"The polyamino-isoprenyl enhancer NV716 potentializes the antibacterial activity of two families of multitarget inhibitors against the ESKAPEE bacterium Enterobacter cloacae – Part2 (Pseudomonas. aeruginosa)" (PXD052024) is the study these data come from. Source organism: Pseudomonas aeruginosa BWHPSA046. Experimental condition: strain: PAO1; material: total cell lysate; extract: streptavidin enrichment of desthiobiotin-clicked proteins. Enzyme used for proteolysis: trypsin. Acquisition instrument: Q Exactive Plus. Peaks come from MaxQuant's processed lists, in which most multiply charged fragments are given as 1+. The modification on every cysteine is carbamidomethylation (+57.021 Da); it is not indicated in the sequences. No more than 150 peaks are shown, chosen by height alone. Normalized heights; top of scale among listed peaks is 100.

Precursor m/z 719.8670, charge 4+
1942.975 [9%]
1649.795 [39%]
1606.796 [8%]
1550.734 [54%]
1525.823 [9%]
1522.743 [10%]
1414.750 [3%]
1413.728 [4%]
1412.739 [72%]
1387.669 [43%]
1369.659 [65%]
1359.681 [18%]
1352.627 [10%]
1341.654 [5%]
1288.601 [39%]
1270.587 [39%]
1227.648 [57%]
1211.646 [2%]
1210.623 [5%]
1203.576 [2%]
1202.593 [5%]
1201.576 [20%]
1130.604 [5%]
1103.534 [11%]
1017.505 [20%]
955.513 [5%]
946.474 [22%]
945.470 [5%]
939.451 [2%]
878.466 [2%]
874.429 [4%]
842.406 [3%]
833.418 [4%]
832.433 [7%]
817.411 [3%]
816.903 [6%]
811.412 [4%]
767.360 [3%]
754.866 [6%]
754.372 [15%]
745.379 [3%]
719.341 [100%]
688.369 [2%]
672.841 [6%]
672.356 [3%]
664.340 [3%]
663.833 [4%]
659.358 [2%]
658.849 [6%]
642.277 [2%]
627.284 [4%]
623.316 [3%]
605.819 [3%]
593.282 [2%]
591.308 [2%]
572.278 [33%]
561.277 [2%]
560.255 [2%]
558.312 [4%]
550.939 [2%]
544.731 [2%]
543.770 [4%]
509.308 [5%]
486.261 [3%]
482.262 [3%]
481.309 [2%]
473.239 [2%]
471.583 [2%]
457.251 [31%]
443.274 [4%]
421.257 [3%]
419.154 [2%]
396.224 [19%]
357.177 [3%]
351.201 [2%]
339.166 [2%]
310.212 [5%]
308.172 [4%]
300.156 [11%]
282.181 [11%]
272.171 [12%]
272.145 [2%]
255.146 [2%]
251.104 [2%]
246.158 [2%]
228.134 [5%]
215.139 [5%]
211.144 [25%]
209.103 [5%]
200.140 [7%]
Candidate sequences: {"HAVLHNQK[Carbamyl]DDSVYVPLANLFDGQPR": 0.90}
Modified residues: carbamylation on K8
Formula: C127H194N38O39
Monoisotopic mass: 2875.4365 Da
Neutral mass: 2875.439 Da
Residues the ladder does not order: H1-A2, Q7-K8, L19-F20, G22-Q23, P24-R25
Fragment annotation: 1369.659 (b12-H2O), 1227.648 (y11), 1550.734 (b13), 1387.669 (b12), 1288.601 (b11), 1649.795 (b14), 1270.587 (b11-H2O), 572.278 (y5), 457.251 (y4), 211.144 (internal PL), 946.474 (y8), 1017.505 (y9), 1201.576 (b10), 396.224 (internal PLAN), 1359.681 (a12), 272.171 (y2), 282.181 (internal PLA), 1522.743 (a13), 832.433 (y7), 200.140 (internal NL-CO), 816.903 (b14-NH3(2+)), 509.308 (internal PLANL), 209.103 (b2), 310.212 (internal VPL), 228.134 (internal NL), 1130.604 (y10), 543.770 (b9(2+)), 308.172 (b3), 558.312 (b5), 486.261 (b8(2+)), 817.411 (b14-NH3(2+) M+1), 605.819 (y11-NH3(2+)), 767.360 (b13-NH3(2+)), 672.356 (b6), 421.257 (b4), 255.146 (y2-NH3)